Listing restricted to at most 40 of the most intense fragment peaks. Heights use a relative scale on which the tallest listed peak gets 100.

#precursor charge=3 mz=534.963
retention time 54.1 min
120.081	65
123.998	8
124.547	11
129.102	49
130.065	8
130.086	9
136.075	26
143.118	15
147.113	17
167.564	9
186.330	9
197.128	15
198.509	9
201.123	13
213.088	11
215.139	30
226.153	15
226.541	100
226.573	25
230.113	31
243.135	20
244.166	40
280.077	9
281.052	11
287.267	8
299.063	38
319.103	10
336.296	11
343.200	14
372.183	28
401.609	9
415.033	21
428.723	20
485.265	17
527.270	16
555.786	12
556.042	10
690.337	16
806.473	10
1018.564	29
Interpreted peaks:
120.081 Imm-F
129.102 y1-H2O
244.166 y2
215.139 a2
1018.564 y9
243.135 b2
147.113 y1
343.200 internal-TQL
806.473 y7
130.086 y1-NH3
Proposed peptide: LETQLPDFSVTKPK
Confidence in the match: 90%
Mods: none
Monoisotopic mass: 1601.8665 Da
Share of listed intensity explained: 34%
Backbone bonds with an ion: 5 of 13
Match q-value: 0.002
Protein match: Meiotically up-regulated protein Msb1/Mug8 domain-containing protein (FOMPIDRAFT_1060869, S8E7G0)
Protein positions: 396-409
Stretches of unproven order: L1-E2, T3-L5, P6-D7, F8-K12

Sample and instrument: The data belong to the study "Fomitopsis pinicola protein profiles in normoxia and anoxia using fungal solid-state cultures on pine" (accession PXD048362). organism=Fomitopsis pinicola. Protease for the digest: trypsin. Instrument: Orbitrap Exploris 480.